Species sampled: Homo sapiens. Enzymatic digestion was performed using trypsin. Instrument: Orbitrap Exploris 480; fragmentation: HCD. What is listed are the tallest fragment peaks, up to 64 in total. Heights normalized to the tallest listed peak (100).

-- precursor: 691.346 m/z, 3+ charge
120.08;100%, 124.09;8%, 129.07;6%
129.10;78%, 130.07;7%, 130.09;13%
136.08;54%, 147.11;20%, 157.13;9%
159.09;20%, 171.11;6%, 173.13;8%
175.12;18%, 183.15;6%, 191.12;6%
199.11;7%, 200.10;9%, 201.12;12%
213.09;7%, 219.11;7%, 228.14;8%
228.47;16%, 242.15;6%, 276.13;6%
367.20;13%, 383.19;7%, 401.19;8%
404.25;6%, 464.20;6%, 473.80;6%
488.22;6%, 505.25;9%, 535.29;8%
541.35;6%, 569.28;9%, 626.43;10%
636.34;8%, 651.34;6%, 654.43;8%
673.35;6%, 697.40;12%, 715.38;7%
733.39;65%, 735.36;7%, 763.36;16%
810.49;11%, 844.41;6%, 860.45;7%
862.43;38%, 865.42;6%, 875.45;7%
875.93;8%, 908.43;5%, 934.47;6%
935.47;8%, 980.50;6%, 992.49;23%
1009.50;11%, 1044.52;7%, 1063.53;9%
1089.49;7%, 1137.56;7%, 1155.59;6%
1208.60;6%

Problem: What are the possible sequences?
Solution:
1. YSTKPDAVFAGAMPTMASVK (very high)

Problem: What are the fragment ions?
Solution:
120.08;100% imm(F), 124.09;8% ?, 129.07;6% internal AG
129.10;78% y1-H2O, 130.07;7% ?, 130.09;13% y1-NH3
136.08;54% imm(Y), 147.11;20% y1, 157.13;9% ?
159.09;20% ?, 171.11;6% internal AV, 173.13;8% ?
175.12;18% ?, 183.15;6% ?, 191.12;6% internal FA-CO
199.11;7% internal PT, 200.10;9% internal AGA, 201.12;12% ?
213.09;7% internal PD, 219.11;7% internal FA, 228.14;8% ?
228.47;16% ?, 242.15;6% ?, 276.13;6% internal FAG
367.20;13% y7²⁺, 383.19;7% internal PDAV, 401.19;8% internal AMPT
404.25;6% y4, 464.20;6% ?, 473.80;6% ?
488.22;6% internal PTMAS, 505.25;9% b9²⁺, 535.29;8% y5
541.35;6% ?, 569.28;9% b11²⁺, 626.43;10% ?
636.34;8% y6, 651.34;6% ?, 654.43;8% ?
673.35;6% ?, 697.40;12% ?, 715.38;7% y7-H2O
733.39;65% y7, 735.36;7% a7, 763.36;16% b7
810.49;11% ?, 844.41;6% b8-H2O, 860.45;7% ?
862.43;38% b8, 865.42;6% ?, 875.45;7% ?
875.93;8% ?, 908.43;5% ?, 934.47;6% ?
935.47;8% y9, 980.50;6% ?, 992.49;23% y10
1009.50;11% b9, 1044.52;7% ?, 1063.53;9% y11
1089.49;7% ?, 1137.56;7% b11, 1155.59;6% ?
1208.60;6% b12

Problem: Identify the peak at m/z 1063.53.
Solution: You are looking at y11 at m/z 1063.53, which corresponds to the last 11 residues (AGAMPTMASVK), charge 1+.

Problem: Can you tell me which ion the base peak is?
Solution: It is imm(F) at m/z 120.08: the immonium ion of phenylalanine.